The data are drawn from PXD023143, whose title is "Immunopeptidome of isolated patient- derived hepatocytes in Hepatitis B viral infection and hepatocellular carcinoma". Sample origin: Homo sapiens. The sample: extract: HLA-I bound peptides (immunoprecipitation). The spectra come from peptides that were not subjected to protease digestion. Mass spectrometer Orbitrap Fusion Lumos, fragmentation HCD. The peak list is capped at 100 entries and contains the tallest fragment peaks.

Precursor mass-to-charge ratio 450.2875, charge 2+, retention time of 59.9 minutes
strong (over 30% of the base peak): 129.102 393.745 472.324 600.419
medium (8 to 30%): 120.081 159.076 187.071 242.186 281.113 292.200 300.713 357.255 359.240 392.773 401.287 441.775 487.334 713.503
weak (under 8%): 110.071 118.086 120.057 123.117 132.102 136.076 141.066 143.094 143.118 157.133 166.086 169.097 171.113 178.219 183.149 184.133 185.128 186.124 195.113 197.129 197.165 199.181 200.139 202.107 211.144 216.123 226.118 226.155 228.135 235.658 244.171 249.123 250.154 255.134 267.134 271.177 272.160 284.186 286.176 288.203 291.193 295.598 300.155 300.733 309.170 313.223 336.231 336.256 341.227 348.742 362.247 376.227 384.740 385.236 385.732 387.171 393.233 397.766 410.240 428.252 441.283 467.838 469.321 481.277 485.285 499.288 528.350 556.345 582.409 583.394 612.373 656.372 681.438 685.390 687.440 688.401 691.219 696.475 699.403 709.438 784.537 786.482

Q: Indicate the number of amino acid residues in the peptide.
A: Number of residues: 8.

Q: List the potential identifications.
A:
1. DALKALRL - 99%

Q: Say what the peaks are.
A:
- y1, 132.102
- y2, 288.203
- y3, 401.287
- y4, 472.324
- y5, 600.419
- y5²⁺, 300.713
- y6, 713.503
- y6²⁺, 357.255
- y7, 784.537
- y7²⁺, 392.773
- b2, 187.071
- b3, 300.155
- b4, 428.252
- b5, 499.288
- b6, 612.373
- b7²⁺, 384.740
- y2-NH3, 271.177
- y5-NH3, 583.394
- y5-NH3²⁺, 292.200
- y6-NH3, 696.475
- y6-NH3²⁺, 348.742
- b4-H2O, 410.240
- b5-H2O, 481.277
- b7-NH3²⁺, 376.227
- a2, 159.076
- a3, 272.160
- precursor-H2O²⁺, 441.283
- precursor-NH3²⁺, 441.775
- internal AL-CO, 157.133
- internal AL, 185.128
- internal KA, 200.139
- internal LK, 242.186
- internal ALK, 313.223
- internal ALR, 341.227
- internal KALR, 469.321

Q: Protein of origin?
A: DNA excision repair protein ERCC-6 (ERCC6, Q03468), residues 1292 to 1299.

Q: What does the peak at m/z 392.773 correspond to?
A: mz=392.773; ion=y7²⁺; description=the last 7 residues (ALKALRL), charge 2+

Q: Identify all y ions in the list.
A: y1, y2, y3, y4, y5, y6 and y7.

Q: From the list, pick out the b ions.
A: b2, b3, b4, b5, b6 and b7.